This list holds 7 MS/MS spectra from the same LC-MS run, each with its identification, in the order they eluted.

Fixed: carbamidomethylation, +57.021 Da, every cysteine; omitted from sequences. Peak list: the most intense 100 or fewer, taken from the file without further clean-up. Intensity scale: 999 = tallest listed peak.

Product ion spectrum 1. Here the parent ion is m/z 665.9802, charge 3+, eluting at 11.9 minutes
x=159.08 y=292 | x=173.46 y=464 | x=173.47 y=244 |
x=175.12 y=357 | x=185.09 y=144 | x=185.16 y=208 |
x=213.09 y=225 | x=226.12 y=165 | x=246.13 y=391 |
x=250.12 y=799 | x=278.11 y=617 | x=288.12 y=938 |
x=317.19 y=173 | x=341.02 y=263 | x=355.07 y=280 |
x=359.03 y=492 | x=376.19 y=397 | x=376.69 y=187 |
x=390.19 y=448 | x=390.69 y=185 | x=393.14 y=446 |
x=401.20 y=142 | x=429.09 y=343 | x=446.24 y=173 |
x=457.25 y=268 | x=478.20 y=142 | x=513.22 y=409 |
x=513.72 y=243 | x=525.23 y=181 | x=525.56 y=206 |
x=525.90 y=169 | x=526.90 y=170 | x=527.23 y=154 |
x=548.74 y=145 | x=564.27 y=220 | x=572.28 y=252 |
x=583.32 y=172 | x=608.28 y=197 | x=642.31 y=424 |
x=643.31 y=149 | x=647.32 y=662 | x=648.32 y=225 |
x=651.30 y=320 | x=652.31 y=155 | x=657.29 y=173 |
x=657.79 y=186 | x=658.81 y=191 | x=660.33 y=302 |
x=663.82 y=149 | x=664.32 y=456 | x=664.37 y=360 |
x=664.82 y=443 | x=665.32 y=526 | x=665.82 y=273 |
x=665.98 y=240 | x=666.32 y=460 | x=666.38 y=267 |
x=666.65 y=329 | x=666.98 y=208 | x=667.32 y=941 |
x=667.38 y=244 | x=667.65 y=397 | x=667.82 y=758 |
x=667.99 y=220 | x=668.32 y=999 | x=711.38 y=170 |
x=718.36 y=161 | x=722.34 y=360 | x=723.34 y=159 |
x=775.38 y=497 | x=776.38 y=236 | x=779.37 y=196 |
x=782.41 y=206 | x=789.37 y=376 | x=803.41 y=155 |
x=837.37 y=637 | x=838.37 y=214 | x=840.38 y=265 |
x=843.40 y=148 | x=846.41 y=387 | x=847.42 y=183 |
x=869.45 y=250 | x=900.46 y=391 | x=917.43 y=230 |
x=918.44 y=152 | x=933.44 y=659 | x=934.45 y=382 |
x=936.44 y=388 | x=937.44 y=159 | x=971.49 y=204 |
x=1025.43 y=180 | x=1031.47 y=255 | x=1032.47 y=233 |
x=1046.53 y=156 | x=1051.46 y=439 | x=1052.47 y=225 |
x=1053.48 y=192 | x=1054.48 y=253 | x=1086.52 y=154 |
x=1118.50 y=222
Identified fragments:
m/z 666.32: parent^3 iso1
m/z 390.19: b6^2
m/z 642.31: b5
m/z 513.22: b8^2
m/z 900.46: y8
m/z 666.65: parent^3 iso2
m/z 513.72: b8^2 iso1
m/z 665.98: parent^3
m/z 666.98: parent^3 iso3
m/z 971.49: y9
m/z 779.37: b6
m/z 390.69: b6^2 iso1
m/z 1025.43: b8
m/z 1086.52: y10
m/z 643.31: b5 iso1
m/z 548.74: b9^2
Candidate: NRHYAHMDAPGHADYIK - probable, 90%
Calculated mass: 1994.9170 Da | Precursor mass error: +0.9 ppm | Backbone bonds with an ion: 5 of 16

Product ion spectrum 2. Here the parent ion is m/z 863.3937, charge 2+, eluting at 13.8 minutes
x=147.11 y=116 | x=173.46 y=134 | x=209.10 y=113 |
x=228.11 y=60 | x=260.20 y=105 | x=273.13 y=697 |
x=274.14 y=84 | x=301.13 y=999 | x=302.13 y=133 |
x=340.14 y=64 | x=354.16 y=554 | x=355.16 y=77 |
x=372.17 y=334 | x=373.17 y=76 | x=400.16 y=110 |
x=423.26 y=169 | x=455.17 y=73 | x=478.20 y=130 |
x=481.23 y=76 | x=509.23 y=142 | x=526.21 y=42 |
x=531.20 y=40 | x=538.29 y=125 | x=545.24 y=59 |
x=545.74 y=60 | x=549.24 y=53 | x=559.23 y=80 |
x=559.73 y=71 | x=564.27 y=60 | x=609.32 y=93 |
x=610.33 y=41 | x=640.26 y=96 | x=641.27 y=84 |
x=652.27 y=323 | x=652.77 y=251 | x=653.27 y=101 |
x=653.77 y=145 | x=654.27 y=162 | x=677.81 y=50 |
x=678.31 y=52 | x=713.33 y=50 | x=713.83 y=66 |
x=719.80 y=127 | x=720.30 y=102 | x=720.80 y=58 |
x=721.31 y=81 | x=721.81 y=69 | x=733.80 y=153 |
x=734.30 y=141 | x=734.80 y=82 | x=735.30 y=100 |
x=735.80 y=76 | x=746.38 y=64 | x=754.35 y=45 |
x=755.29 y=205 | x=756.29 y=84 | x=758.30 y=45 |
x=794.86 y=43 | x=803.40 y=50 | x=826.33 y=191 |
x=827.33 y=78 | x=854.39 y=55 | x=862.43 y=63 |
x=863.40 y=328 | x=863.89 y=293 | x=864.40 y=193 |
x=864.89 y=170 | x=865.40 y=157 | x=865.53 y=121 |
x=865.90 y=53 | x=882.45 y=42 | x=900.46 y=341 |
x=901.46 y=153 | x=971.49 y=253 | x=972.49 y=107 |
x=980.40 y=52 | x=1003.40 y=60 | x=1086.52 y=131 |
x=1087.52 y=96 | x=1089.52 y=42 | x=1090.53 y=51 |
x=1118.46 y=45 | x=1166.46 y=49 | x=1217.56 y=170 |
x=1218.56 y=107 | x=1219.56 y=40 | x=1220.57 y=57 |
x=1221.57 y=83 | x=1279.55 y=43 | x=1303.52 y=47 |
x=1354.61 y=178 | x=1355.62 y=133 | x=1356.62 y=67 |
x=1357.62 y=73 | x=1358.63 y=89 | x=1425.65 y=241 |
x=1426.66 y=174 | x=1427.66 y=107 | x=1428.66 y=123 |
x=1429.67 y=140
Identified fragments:
m/z 301.13: b2
m/z 273.13: a2
m/z 354.16: b3-H2O
m/z 900.46: y8
m/z 372.17: b3
m/z 652.27: b12^2
m/z 971.49: y9
m/z 652.77: b12^2 iso1
m/z 1425.65: y13
m/z 755.29: b6
m/z 826.33: b7
m/z 1354.61: y12
m/z 1426.66: y13 iso1
m/z 1217.56: y11
m/z 423.26: y3
m/z 901.46: y8 iso1
m/z 733.80: b13^2
m/z 653.77: b12^2 iso3
m/z 509.23: b4
m/z 734.30: b13^2 iso1
m/z 302.13: b2 iso1
m/z 1355.62: y12 iso1
m/z 1086.52: y10
m/z 478.20: PGHAD internal
m/z 538.29: y4
m/z 1428.66: y13 iso3
m/z 147.11: y1
m/z 209.10: AH internal
m/z 1427.66: y13 iso2
m/z 1218.56: y11 iso1
m/z 972.49: y9 iso1
m/z 260.20: y2
m/z 653.27: b12^2 iso2
m/z 735.30: b13^2 iso3
m/z 640.26: b5
m/z 1087.52: y10 iso1
m/z 609.32: y5
m/z 756.29: b6 iso1
m/z 274.14: a2 iso1
m/z 641.27: PGHADY internal
m/z 734.80: b13^2 iso2
m/z 559.23: b10^2
m/z 827.33: b7 iso1
m/z 355.16: b3-H2O iso1
m/z 373.17: b3 iso1
m/z 481.23: a4
m/z 455.17: AHMD internal
m/z 1357.62: y12 iso3
m/z 559.73: b10^2 iso1
m/z 1356.62: y12 iso2
m/z 713.83: y13^2 iso1
m/z 340.14: AHM internal
m/z 746.38: y6
m/z 1220.57: y11 iso3
m/z 854.39: parent-H2O^2
m/z 678.31: y12^2 iso1
m/z 980.40: b9
m/z 677.81: y12^2
m/z 713.33: y13^2
m/z 803.40: y7
m/z 1303.52: b12
m/z 794.86: y14^2
m/z 882.45: y8-H2O
m/z 610.33: y5 iso1
m/z 1219.56: y11 iso2
Candidate: HYAHMDAPGHADYIK - confident, 99%
Calculated mass: 1724.7729 Da | Precursor mass error: -0.0 ppm | Backbone bonds with an ion: 14 of 14

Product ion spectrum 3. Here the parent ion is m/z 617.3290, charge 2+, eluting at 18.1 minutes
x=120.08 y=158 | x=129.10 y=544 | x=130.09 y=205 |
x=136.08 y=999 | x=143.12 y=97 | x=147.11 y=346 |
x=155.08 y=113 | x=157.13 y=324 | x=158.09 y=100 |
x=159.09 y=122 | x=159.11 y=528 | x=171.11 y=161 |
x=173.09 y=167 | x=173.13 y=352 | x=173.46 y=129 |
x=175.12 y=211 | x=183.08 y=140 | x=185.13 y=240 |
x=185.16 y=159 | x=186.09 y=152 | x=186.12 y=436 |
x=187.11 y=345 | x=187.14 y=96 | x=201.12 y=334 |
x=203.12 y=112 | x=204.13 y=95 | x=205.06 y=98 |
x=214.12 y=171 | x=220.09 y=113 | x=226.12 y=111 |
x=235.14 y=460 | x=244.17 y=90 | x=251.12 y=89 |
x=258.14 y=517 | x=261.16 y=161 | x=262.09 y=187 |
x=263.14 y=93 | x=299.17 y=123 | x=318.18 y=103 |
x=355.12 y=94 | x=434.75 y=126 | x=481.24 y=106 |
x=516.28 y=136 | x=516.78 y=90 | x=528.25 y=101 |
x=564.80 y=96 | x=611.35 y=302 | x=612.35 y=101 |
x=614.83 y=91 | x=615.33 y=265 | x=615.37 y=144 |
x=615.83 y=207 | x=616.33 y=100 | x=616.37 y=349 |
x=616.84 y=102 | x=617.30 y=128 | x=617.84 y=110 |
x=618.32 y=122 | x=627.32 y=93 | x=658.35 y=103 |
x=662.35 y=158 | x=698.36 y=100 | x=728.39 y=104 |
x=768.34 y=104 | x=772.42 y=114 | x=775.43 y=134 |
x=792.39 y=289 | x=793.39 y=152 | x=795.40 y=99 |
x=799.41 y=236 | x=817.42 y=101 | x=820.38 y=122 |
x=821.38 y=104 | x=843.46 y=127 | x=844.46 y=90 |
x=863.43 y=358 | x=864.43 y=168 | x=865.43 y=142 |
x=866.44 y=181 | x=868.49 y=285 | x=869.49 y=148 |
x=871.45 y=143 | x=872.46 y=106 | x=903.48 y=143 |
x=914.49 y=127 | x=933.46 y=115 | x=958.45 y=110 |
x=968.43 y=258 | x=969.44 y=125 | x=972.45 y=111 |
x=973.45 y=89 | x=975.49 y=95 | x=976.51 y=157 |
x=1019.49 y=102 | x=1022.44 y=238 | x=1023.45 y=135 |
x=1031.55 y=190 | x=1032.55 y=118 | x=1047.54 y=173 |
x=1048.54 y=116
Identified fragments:
m/z 129.10: y1-H2O
m/z 159.11: a2
m/z 258.14: b3
m/z 863.43: y9
m/z 147.11: y1
m/z 187.11: b2
m/z 792.39: y8
m/z 130.09: y1-NH3
m/z 1047.54: y11
m/z 864.43: y9 iso1
m/z 976.51: y10
m/z 793.39: y8 iso1
m/z 865.43: y9 iso2
m/z 1048.54: y11 iso1
m/z 728.39: y8-CH4SO
m/z 564.80: y12-H2O^2
Candidate: SVAIASTM(ox)GPGVK - confident, 98%
Calculated mass: 1232.6435 Da | Precursor mass error: -0.0 ppm | Backbone bonds with an ion: 5 of 12

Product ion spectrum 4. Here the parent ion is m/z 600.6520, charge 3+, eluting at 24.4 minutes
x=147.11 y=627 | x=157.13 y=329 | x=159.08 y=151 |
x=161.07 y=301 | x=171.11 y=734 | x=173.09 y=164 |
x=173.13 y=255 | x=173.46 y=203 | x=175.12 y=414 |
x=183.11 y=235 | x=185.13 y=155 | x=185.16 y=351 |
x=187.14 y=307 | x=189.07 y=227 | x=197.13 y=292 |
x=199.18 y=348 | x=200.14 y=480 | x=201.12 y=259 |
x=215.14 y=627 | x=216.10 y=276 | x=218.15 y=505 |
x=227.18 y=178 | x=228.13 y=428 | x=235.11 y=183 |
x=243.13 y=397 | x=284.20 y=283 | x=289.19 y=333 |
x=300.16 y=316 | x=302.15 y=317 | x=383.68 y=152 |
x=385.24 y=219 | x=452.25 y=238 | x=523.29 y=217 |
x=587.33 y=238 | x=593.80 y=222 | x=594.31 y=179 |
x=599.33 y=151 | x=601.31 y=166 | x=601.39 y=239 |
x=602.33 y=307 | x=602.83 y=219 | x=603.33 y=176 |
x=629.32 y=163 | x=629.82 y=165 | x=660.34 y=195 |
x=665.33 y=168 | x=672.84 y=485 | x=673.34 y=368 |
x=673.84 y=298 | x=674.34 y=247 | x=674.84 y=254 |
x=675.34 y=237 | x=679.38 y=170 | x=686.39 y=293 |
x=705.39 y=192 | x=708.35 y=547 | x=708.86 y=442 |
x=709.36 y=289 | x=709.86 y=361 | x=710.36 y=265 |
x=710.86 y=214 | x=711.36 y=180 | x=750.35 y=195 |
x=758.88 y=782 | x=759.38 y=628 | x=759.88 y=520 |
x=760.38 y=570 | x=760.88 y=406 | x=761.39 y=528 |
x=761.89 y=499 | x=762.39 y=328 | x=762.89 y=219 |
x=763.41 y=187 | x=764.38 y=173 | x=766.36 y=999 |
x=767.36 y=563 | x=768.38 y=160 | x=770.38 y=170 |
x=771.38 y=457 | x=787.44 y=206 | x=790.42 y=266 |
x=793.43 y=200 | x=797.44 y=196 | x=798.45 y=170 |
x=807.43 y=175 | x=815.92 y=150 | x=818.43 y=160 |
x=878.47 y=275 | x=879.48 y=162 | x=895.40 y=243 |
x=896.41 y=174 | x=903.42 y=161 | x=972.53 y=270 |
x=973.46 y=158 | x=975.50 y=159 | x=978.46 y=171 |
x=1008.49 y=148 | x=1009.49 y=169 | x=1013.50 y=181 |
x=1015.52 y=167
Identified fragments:
m/z 758.88: y16^2
m/z 171.11: b2
m/z 759.38: y16^2 iso1
m/z 147.11: y1
m/z 760.38: y16^2 iso3
m/z 708.35: y15^2
m/z 759.88: y16^2 iso2
m/z 218.15: y2
m/z 672.84: y14^2
m/z 200.14: y2-H2O
m/z 708.86: y15^2 iso1
m/z 228.13: GVA internal
m/z 673.34: y14^2 iso1
m/z 709.86: y15^2 iso3
m/z 289.19: y3
m/z 673.84: y14^2 iso2
m/z 709.36: y15^2 iso2
m/z 284.20: b3
m/z 216.10: SAG internal
m/z 878.47: y9
m/z 201.12: y2-NH3
m/z 674.34: y14^2 iso3
m/z 452.25: y4
m/z 593.80: y12^2
m/z 385.24: b4
m/z 523.29: y5
m/z 594.31: y12^2 iso1
m/z 807.43: y8
m/z 679.38: y7
m/z 1015.52: y10
m/z 629.82: y13^2 iso1
m/z 629.32: y13^2
m/z 879.48: y9 iso1
m/z 768.38: b9-NH3
m/z 975.50: b11-H2O
Candidate: GLITASAGNHAQGVAYAAK - confident, 99%
Calculated mass: 1798.9326 Da | Precursor mass error: +0.9 ppm | Backbone bonds with an ion: 15 of 18

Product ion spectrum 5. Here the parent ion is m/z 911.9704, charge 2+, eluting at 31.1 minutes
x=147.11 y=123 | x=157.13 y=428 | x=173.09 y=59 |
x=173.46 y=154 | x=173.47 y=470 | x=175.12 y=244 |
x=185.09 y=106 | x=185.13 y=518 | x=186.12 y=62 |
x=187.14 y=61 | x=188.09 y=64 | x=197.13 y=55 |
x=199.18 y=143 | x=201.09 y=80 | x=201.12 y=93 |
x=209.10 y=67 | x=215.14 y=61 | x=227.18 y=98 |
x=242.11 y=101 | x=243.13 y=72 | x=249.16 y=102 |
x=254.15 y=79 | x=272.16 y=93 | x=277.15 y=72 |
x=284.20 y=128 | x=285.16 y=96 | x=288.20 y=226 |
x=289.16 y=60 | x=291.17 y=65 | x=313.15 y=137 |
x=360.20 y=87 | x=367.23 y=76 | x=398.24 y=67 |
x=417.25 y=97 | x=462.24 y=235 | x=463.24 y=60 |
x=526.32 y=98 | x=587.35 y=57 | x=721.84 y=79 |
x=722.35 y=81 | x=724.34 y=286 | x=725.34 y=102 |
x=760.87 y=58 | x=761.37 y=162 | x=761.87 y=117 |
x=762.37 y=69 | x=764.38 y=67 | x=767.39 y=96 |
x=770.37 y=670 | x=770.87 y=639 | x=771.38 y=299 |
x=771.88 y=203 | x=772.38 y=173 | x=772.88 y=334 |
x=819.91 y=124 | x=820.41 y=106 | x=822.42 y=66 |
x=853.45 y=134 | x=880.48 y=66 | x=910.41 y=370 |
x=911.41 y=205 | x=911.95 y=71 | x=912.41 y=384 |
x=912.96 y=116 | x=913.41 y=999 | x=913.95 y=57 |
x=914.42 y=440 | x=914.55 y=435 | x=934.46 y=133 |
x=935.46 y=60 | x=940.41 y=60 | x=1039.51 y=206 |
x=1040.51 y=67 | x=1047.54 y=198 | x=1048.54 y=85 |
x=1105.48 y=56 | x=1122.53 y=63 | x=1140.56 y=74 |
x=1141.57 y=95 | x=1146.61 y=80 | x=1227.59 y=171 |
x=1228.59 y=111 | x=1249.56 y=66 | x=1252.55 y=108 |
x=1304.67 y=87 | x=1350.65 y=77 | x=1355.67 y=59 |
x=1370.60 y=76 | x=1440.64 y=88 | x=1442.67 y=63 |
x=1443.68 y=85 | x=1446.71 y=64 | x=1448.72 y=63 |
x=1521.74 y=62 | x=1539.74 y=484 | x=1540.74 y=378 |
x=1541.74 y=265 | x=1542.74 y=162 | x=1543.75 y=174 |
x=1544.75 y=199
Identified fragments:
m/z 770.37: y15^2
m/z 770.87: y15^2 iso1
m/z 185.13: b2
m/z 1539.74: y15
m/z 157.13: a2
m/z 1540.74: y15 iso1
m/z 771.38: y15^2 iso2
m/z 1541.74: y15 iso2
m/z 175.12: y1
m/z 288.20: y2
m/z 1039.51: y9
m/z 771.88: y15^2 iso3
m/z 1227.59: y11
m/z 1542.74: y15 iso3
m/z 761.37: y15-H2O^2
m/z 313.15: PSGA internal
m/z 853.45: y7
m/z 284.20: b3
m/z 819.91: y16^2
m/z 761.87: y15-H2O^2 iso1
m/z 1228.59: y11 iso1
m/z 820.41: y16^2 iso1
m/z 242.11: PSG internal
m/z 417.25: y3
m/z 1141.57: y10 iso1
m/z 1443.68: y14 iso1
m/z 721.84: y14^2
m/z 1140.56: y10
m/z 762.37: y15-H2O^2 iso2
m/z 1040.51: y9 iso1
m/z 1442.67: y14
m/z 1122.53: y10-H2O
m/z 1521.74: y15-H2O
m/z 1355.67: y13
m/z 587.35: y5
Candidate: AIVPSGASTGEHEAVELR - confident, 99%
Calculated mass: 1821.9221 Da | Precursor mass error: +2.3 ppm | Backbone bonds with an ion: 12 of 17

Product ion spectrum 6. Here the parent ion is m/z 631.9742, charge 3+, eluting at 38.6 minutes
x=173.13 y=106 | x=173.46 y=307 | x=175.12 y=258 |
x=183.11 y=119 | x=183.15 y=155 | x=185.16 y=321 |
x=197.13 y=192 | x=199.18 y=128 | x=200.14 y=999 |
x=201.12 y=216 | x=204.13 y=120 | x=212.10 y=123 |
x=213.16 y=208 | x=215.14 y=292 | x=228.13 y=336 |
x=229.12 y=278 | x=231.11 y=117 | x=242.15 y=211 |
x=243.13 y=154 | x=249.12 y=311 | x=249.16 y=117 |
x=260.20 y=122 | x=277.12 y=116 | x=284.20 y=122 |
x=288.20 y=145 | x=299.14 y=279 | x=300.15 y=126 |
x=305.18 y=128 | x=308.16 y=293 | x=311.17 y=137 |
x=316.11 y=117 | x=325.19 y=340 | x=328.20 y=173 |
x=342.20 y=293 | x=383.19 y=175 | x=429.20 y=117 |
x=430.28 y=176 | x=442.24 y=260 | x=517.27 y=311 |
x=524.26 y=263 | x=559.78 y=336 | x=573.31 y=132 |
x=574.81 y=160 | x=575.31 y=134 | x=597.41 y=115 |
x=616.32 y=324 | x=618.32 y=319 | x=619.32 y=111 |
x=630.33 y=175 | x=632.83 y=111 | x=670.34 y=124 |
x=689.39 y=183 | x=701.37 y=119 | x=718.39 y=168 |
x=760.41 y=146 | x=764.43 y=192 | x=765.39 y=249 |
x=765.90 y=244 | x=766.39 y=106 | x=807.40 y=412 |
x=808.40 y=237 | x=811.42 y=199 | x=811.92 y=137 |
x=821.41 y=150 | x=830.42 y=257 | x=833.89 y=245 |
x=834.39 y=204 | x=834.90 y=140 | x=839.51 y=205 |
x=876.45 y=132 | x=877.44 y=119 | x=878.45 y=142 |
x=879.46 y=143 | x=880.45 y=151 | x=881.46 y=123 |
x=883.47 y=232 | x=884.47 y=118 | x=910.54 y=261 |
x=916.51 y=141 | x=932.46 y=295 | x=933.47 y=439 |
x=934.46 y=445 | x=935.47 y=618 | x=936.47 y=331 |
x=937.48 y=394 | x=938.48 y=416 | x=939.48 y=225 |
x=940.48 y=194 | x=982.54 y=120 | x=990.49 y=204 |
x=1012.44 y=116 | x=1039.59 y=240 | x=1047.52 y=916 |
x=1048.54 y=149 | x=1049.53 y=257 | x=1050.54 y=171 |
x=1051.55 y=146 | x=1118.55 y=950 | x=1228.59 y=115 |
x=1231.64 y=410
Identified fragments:
m/z 200.14: a2
m/z 934.46: y9-NH3
m/z 228.13: b2
m/z 618.32: y6
m/z 517.27: y5
m/z 442.24: y4-H2O
m/z 175.12: y1
m/z 765.39: y7
m/z 833.89: y16^2
m/z 834.39: y16^2 iso1
m/z 834.90: y16^2 iso2
m/z 1012.44: b10-H2O
m/z 1228.59: y12
m/z 619.32: y6 iso1
m/z 766.39: y7 iso1
Candidate: NIATEHGGYSVFTGVGER - probable, 90%
Calculated mass: 1892.9017 Da | Precursor mass error: -0.5 ppm | Backbone bonds with an ion: 6 of 17

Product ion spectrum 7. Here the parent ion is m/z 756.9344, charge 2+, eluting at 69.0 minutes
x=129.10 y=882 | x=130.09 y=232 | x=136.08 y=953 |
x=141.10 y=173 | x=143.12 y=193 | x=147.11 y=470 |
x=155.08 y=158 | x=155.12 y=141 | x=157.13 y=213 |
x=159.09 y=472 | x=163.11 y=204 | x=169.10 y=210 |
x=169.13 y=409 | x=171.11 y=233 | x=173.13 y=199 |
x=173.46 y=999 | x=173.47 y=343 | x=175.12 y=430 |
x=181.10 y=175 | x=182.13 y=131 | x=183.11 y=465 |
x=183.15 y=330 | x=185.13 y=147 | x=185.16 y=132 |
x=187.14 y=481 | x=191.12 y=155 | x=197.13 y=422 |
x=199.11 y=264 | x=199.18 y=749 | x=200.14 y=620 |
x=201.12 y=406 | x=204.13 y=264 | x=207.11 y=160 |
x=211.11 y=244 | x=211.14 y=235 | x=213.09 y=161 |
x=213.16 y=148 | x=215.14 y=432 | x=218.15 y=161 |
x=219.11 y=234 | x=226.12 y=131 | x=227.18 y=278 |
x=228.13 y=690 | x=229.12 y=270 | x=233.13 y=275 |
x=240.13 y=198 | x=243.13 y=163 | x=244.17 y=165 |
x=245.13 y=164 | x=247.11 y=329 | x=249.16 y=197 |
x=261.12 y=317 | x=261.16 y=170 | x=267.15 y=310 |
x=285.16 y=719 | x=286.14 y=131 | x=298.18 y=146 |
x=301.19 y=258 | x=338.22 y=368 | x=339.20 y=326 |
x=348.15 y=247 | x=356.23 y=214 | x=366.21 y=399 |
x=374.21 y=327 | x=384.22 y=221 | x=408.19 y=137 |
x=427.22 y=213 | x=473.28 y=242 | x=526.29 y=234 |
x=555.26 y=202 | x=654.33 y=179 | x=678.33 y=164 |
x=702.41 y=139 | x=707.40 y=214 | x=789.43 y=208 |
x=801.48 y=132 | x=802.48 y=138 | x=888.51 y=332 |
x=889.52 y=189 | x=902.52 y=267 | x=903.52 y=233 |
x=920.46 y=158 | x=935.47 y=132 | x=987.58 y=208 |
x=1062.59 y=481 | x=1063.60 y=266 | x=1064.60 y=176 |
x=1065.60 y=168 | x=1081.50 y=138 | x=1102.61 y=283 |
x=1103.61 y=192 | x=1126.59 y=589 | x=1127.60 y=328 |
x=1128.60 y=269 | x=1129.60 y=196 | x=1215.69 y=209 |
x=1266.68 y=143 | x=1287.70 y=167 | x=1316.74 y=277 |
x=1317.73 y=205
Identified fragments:
m/z 175.12: y1
m/z 197.13: b2
m/z 169.13: a2
m/z 888.51: y8
m/z 1102.61: y10
m/z 1316.74: y12
m/z 526.29: b5
m/z 707.40: y13^2
m/z 1215.69: y11
m/z 987.58: y9
m/z 1317.73: y12 iso1
m/z 1103.61: y10 iso1
m/z 889.52: y8 iso1
m/z 298.18: b3
m/z 702.41: y6
m/z 801.48: y7
Candidate: VPTLDVSVVDLTVR - probable, 90%
Calculated mass: 1511.8559 Da | Precursor mass error: -1.1 ppm | Backbone bonds with an ion: 9 of 13
Probably mixed in: QVGVPYIVVFM(ox)NK (2+, m/z 755.41): y1 147.11, b2 228.13, y2 261.16, b3 285.16, b4 384.22, y3 408.19, y4 555.26, y5 654.33, y9 1126.59

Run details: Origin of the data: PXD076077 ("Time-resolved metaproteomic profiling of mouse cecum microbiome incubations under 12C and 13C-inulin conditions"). Enzyme used for proteolysis: trypsin. Which instrument and fragmentation? Orbitrap Fusion and HCD.